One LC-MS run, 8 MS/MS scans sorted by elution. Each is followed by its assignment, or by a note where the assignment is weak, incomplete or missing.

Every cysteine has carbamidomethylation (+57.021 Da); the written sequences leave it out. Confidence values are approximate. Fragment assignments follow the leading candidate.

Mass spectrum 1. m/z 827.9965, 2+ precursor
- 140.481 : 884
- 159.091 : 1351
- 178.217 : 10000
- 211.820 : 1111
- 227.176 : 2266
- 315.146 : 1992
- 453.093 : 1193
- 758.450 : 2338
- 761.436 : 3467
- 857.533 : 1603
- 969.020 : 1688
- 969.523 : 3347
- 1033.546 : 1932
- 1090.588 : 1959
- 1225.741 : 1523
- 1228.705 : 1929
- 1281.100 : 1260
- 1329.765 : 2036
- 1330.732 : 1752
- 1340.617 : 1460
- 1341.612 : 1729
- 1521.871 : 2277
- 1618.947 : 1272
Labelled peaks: y6 = 758.450 | y7 = 857.533 | y12 = 1228.705 | y13 = 1329.765 | b2 = 227.176
Top hit: ILVTGGSGLVGK[GG]AIQK
Confidence: 0.85
Next best: ILVTGGSGLVGKAIQK[GG], 0.05
The doubt is over which residue is modified.
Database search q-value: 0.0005

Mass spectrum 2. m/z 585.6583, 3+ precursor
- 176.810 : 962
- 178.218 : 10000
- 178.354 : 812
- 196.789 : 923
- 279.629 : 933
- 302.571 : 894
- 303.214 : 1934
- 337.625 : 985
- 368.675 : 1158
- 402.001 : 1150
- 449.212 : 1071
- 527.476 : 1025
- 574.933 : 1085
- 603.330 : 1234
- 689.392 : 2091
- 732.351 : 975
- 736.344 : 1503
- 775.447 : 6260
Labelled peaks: y2 = 303.214 | y6 = 775.447 | b5 = 689.392
Top hit: K[GG]YAVLYQPLFDKR
Confidence: 0.90
Next best: none
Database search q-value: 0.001

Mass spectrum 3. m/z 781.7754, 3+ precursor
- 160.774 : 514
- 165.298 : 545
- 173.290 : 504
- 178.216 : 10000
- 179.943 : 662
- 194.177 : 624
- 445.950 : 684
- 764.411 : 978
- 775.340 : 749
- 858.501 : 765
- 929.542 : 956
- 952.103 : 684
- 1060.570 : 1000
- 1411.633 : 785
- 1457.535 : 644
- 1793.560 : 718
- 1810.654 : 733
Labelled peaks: y7 = 858.501 | y8 = 929.542 | y9 = 1060.570
Top hit: KLTPITYPQGLAMAK[GG]EIGAVK
Confidence: 0.55
Next best: something else, 0.45

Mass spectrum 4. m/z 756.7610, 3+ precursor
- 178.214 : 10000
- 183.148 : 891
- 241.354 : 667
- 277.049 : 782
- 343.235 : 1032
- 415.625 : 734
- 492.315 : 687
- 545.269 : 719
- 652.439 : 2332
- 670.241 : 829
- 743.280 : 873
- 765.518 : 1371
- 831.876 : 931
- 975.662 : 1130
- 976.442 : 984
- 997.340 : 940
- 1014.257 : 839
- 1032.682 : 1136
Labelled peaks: y3 = 343.235 | y6 = 652.439 | y7 = 765.518 | y9 = 975.662 | y10 = 1032.682 | b7 = 976.442 | b8 2+ = 545.269
Top hit: TK[GG]VM[Oxidation]QEEIFGPILPIVPVK
Confidence: 0.90
Next best: none
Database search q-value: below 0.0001

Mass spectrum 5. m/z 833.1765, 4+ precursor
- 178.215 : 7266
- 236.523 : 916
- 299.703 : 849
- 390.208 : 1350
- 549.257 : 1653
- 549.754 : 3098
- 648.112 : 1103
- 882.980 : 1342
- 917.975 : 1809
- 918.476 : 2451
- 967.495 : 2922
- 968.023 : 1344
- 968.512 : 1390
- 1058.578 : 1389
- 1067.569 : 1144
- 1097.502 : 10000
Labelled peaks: y3 = 390.208 | y9 = 1097.502 | y9 2+ = 549.257 | b16 2+ = 917.975 | b17 2+ = 967.495 | b19 2+ = 1067.569 | b19-H2O 2+ = 1058.578 | b16 2+ isotope = 918.476
Top hit: MK[GG]EIAEAYLGKTVTNAVVTVPAYFNDSQR
Confidence: 0.30
Next best: MKEIAEAYLGK[GG]TVTNAVVTVPAYFNDSQR, 0.25; something else, 0.45
The doubt is over which residue is modified.

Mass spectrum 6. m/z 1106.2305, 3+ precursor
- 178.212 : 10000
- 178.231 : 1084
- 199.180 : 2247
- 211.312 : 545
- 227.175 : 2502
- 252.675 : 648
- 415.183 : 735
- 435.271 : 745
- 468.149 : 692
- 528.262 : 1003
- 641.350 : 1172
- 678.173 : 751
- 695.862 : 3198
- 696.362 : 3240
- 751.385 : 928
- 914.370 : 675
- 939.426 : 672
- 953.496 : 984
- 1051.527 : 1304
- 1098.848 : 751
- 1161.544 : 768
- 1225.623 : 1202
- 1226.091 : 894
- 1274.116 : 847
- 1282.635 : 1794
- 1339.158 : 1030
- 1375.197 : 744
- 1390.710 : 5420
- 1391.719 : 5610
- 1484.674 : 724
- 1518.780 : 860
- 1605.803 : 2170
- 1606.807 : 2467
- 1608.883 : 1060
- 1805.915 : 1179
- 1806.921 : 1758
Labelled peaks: y3 = 435.271 | y8 = 1051.527 | y10 = 1390.710 | y10 2+ = 695.862 | y11 = 1518.780 | y12 = 1605.803 | y14 = 1805.915 | b2 = 227.175 | b6 = 641.350 | y11-NH3 2+ = 751.385 | a2 = 199.180 | VDEA internal = 415.183 | y10 2+ isotope = 696.362 | y10 isotope = 1391.719 | y12 isotope = 1606.807 | y14 isotope = 1806.921
Top hit: LIVDEAINEDNSVVSLSQPK[GG]MDELQLFR
Confidence: 0.90
Next best: none
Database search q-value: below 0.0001

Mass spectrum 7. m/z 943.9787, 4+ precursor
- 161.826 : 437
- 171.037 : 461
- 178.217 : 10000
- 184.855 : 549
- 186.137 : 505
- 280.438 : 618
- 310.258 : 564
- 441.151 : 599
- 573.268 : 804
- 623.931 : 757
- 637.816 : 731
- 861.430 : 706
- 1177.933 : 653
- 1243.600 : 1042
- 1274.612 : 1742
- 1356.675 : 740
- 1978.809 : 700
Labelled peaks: y8 = 861.430 | y12 = 1274.612 | y12 2+ = 637.816 | b11 = 1243.600 | b12 = 1356.675
Top hit: MLAEDELRDAVLLVFANK[GG]QDLPNAMNAAEITDK
Confidence: 0.60
Next best: something else, 0.40

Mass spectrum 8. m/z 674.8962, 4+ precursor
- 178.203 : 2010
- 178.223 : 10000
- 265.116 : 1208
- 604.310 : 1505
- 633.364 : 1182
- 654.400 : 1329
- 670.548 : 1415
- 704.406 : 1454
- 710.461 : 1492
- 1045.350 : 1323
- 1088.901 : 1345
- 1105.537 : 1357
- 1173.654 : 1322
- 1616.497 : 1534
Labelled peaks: y5 = 633.364 | y6 = 704.406 | b6 = 710.461
Top hit: IAGK[GG]IIPAIATTTATVSGLVALEMIK
Confidence: 0.60
Next best: something else, 0.40

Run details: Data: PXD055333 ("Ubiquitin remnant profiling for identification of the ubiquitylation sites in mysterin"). Origin (species): Homo sapiens. Sample details: strain: HEK293T; material: cells; extract: K-ε-GG ubiquitin remnant peptide enrichment. Digestion enzyme: trypsin. The spectra come from Orbitrap Fusion Lumos, and fragmentation was by HCD.